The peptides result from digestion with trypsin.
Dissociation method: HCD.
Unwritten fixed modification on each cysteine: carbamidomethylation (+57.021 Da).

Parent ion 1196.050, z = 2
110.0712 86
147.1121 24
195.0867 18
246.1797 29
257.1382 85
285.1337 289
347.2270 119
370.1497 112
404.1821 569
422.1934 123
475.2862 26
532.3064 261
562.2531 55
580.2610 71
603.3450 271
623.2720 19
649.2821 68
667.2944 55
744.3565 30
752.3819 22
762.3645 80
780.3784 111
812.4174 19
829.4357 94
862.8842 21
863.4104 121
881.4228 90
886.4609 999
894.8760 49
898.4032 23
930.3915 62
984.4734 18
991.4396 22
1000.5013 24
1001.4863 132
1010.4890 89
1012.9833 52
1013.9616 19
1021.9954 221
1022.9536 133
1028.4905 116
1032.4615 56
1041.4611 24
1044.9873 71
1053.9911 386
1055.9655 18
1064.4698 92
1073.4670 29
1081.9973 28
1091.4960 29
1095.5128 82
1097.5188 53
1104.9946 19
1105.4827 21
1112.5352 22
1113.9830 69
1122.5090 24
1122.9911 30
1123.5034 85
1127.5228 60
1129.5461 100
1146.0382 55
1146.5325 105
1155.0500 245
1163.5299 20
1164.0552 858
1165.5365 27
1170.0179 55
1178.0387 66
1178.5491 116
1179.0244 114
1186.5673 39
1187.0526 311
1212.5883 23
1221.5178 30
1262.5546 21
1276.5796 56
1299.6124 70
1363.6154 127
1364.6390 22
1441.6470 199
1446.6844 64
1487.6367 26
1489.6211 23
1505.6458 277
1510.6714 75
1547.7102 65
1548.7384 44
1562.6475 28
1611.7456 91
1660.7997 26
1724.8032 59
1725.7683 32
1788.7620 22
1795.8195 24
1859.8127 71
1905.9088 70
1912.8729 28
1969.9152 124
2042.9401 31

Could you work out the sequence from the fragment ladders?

At charge 2+, a precursor m/z of 1196.050 gives a neutral mass of 2390.085 Da.

y series read C-terminus first; origin at water plus a proton (19.018):
y1 147.1121: +128.0943 = K
y2 246.1797: +99.0676 = V
y3 347.2270: +101.0473 = T
y4 475.2862: +128.0592 = Q
y5 532.3064: +57.0202 = G
y6 603.3450: +71.0386 = A
y8 829.4357: +226.0907 = a gap (could be E + P, in either order)
y9 886.4609: +57.0252 = G
y10 1001.4863: +115.0254 = D
y11 1129.5461: +128.0598 = Q
y12 1276.5796: +147.0335 = M(+15.99)
y13 1363.6154: +87.0358 = S
y14 1510.6714: +147.0560 = F
y16 1724.8032: +214.1318 = a gap (could be L/I + T, in either order)
y18 1912.8729: +188.0697 = a gap (could be G + M, or S + T, in either order)
Subtract the last y ion from the whole peptide (MH+): 478.22 = unidentified residues

The b series goes from the N-terminus, and its starting value is a proton (1.007):
b2 285.1337: +284.1264 = a gap (could be F + H, in either order)
b3 422.1934: +137.0597 = H
b5 580.2610: +158.0676 = a gap (could be A + S, or G + T, in either order)
b6 667.2944: +87.0334 = S
b7 780.3784: +113.0840 = L/I
b8 881.4228: +101.0444 = T
b9 1028.4905: +147.0677 = F
b11 1262.5546: +234.0641 = a gap (could be M(+15.99) + S, in either order)
b13 1505.6458: +243.0912 = a gap (could be D + Q, or E + N, or G + W, in either order)
b14 1562.6475: +57.0017 = G
b16 1788.7620: +226.1145 = a gap (could be E + P, in either order)
b17 1859.8127: +71.0507 = A

From b 422.1934, y 1912.8729 and the neutral mass: 57.03 = G
From b 580.2610, y 1912.8729 and the neutral mass: 101.03 = T

Together the steps give <gap 284.1264>HGTSLTFSM(ox)QDG<gap 226.1145>AGQTVK, with each open stretch written as its mass. Leu and Ile weigh the same, so both are written L.

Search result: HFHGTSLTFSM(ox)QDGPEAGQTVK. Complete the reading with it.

HF weighs 284.127, for the gap of 284.1264.
PE weighs 226.095, for the gap of 226.1145.
The whole peptide comes to 2390.096 Da, against 2390.085 measured.

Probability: 99%
What each peak is:
| m/z | ion |
|---|---|
| 110.07 | imm. H |
| 147.11 | y1+ |
| 195.09 | internal-HG |
| 246.18 | y2+ |
| 257.14 | a2+ |
| 285.13 | b2+ |
| 347.23 | y3+ |
| 404.18 | b3-H2O+ |
| 422.19 | b3+ |
| 475.29 | y4+ |
| 532.31 | y5+ |
| 562.25 | b5-H2O+ |
| 580.26 | b5+ |
| 603.35 | y6+ |
| 649.28 | b6-H2O+ |
| 667.29 | b6+ |
| 752.38 | a7+ |
| 762.36 | b7-H2O+ |
| 780.38 | b7+ |
| 812.42 | y8-NH3+ |
| 829.44 | y8+ |
| 863.41 | b8-H2O+ |
| 881.42 | b8+ |
| 886.46 | y9+ |
| 894.88 | b16++ |
| 930.39 | b17++ |
| 984.47 | y10-NH3+ |
| 1000.50 | a9+ |
| 1001.49 | y10+ |
| 1010.49 | b9-H2O+ |
| 1022.00 | y20-CH4SO++ |
| 1022.95 | b19++ |
| 1028.49 | b9+ |
| 1044.99 | y20-H2O++ |
| 1053.99 | y20++ |
| 1064.47 | b20-H2O++ |
| 1073.47 | b20++ |
| 1097.52 | b10-H2O+ |
| 1112.54 | y11-NH3+ |
| 1113.98 | b21-H2O++ |
| 1122.99 | b21++ |
| 1127.52 | y21++ |
| 1129.55 | y11+ |
| 1164.06 | p-CH4SO++ |
| 1187.05 | p-H2O++ |
| 1212.59 | y12-CH4SO+ |
| 1262.55 | b11+ |
| 1276.58 | y12+ |
| 1299.61 | y13-CH4SO+ |
| 1363.62 | y13+ |
| 1441.65 | b13-CH4SO+ |
| 1446.68 | y14-CH4SO+ |
| 1487.64 | b13-H2O+ |
| 1505.65 | b13+ |
| 1510.67 | y14+ |
| 1562.65 | b14+ |
| 1611.75 | y15+ |
| 1724.80 | y16+ |
| 1788.76 | b16+ |
| 1859.81 | b17+ |
| 1905.91 | y19-CH4SO+ |
| 1912.87 | y18+ |
| 1969.92 | y19+ |